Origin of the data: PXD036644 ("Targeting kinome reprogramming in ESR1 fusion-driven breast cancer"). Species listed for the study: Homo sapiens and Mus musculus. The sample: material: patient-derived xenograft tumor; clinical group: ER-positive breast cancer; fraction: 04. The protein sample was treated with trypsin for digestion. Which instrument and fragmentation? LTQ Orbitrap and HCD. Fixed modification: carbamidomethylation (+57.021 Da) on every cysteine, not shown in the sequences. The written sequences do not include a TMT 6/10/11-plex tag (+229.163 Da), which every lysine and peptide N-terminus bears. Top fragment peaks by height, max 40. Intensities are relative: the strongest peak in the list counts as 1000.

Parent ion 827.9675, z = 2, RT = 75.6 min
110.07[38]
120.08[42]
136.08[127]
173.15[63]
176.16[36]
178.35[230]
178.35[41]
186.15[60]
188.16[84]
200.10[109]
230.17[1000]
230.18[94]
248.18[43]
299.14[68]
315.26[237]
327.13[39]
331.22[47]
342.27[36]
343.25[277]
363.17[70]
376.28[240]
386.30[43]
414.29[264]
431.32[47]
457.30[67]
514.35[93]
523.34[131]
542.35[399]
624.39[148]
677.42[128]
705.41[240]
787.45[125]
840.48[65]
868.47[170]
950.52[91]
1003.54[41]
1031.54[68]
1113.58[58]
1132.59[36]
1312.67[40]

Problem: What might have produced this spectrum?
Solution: IAQYYYTFK
Estimated probability: 0.99
Other contenders: none

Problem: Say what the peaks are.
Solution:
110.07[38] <?>
120.08[42] <imm. F>
136.08[127] <imm. Y>
173.15[63] <?>
176.16[36] <?>
178.35[230] <?>
178.35[41] <?>
186.15[60] <?>
188.16[84] <?>
200.10[109] <int AQ>
230.17[1000] <tag ion>
230.18[94] <?>
248.18[43] <?>
299.14[68] <int YY-CO>
315.26[237] <a1>
327.13[39] <int YY>
331.22[47] <?>
342.27[36] <?>
343.25[277] <b1>
363.17[70] <int AQY>
376.28[240] <y1>
386.30[43] <a2>
414.29[264] <b2>
431.32[47] <?>
457.30[67] <?>
514.35[93] <a3>
523.34[131] <y2>
542.35[399] <b3>
624.39[148] <y3>
677.42[128] <a4>
705.41[240] <b4>
787.45[125] <y4>
840.48[65] <a5>
868.47[170] <b5>
950.52[91] <y5>
1003.54[41] <a6>
1031.54[68] <b6>
1113.58[58] <y6>
1132.59[36] <b7>
1312.67[40] <y8>

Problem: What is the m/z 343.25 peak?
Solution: Assignment for m/z 343.25: b1, i.e. the first residue (I), charge 1+.